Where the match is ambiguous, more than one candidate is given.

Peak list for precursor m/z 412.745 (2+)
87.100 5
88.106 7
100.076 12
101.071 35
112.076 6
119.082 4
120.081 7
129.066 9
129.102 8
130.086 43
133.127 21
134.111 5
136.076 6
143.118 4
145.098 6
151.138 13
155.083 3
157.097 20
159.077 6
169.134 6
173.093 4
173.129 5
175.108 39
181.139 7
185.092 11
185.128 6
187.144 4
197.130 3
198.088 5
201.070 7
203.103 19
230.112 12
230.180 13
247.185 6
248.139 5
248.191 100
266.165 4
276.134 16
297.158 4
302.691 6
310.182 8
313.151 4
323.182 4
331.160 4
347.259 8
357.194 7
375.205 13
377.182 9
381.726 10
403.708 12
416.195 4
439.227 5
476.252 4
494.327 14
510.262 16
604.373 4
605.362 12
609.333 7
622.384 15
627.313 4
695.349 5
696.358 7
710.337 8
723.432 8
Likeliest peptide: TTQFVPK[+4.0251]
How sure: 99%
Elemental formula: C38H57[2H]4N9O11
Theoretical neutral mass: 823.4742 Da
Organism: Homo sapiens
Precursor neutral mass: 823.475 Da
Labelled peaks:
- 248.191: y2
- 175.108: a2
- 101.071: Imm-Q
- 133.127: y1-18
- 203.103: b2
- 622.384: y5
- 494.327: y4
- 375.205: internal QFV
- 230.180: y2-18
- 151.138: y1
- 605.362: y5-17
- 185.092: b2-18
- 377.182: internal TQF
- 347.259: y3
- 723.432: y6
- 120.081: Imm-F
- 134.111: y1-17
- 313.151: b3-18
- 331.160: b3
- 476.252: internal TQFV

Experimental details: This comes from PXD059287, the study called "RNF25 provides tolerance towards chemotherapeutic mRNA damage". Sample: Homo sapiens. Experimental condition: strain: HAP1; material: cells; dose: 5 µM; time: 4 hours; extract: diGly (ubiquitin remnant) peptide enrichment. Digest: trypsin. MS2 spectra: HCD, acquired on Q Exactive Plus.